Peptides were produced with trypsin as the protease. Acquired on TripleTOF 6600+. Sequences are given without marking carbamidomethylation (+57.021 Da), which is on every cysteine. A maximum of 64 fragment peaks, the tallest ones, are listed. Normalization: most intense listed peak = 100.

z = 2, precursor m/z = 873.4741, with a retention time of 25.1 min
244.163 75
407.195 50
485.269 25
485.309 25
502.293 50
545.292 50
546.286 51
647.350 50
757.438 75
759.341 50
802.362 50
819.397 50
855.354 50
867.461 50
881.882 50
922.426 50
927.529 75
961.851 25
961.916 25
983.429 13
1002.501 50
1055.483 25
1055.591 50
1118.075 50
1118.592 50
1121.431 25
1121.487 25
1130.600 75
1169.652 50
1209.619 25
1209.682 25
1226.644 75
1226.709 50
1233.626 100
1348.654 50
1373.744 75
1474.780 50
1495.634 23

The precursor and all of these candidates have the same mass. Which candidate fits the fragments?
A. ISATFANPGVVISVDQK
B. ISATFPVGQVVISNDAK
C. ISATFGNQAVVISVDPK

Option C: ISATFGNQAVVISVDPK. In terms of matched b and y ions, the counts are 2 for A, 2 for B and 8 for C.

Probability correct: 0.99
Peak labels: 244.163 = y2; 545.292 = y5; 757.438 = y7; 802.362 = b8-17; 819.397 = b8; 927.529 = y9; 1055.591 = y10; 1169.652 = y11; 1209.619 = y12-17; 1226.644 = y12; 1373.744 = y13; 1474.780 = y14